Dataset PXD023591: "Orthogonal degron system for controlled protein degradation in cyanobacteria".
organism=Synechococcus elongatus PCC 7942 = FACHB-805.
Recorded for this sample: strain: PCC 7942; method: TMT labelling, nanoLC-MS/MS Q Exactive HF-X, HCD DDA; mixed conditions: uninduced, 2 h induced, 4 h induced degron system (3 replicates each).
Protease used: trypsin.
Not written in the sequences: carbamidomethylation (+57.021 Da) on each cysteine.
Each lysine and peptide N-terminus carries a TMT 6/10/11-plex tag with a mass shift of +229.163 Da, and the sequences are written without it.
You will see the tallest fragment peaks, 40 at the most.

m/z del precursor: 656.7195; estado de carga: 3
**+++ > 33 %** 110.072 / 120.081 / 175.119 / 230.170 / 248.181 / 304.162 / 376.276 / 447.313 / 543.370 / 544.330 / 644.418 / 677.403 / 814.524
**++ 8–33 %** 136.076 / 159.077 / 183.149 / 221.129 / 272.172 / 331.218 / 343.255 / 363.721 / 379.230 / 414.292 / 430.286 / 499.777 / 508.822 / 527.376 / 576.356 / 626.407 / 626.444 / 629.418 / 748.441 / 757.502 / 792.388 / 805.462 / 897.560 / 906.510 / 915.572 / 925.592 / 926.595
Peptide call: TVITLGTFTGATEAK
Probability: 0.99
Mods: only the fixed ones | Molecular formula: C83[13C]8H152N18[15N]2O27 | Calculated monoisotopic mass: 1967.1345 Da | Precursor mass error: +1.1 ppm | Matched intensity: 57% | Bond coverage: 14 of 14 | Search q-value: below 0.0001 | Stretches of unproven order: none
Annotation: y1 376.276, y2 447.313, y3 576.356, y4 677.403, y5 748.441, y6 805.462, y7 906.510, b1 331.218, b2 430.286, b3 543.370, b4 644.418, b5 757.502, b6 814.524, b7 915.572, b4-H2O 626.407, b7-H2O 897.560, int. GT 159.077, imm(F) 120.081, whole tag 230.170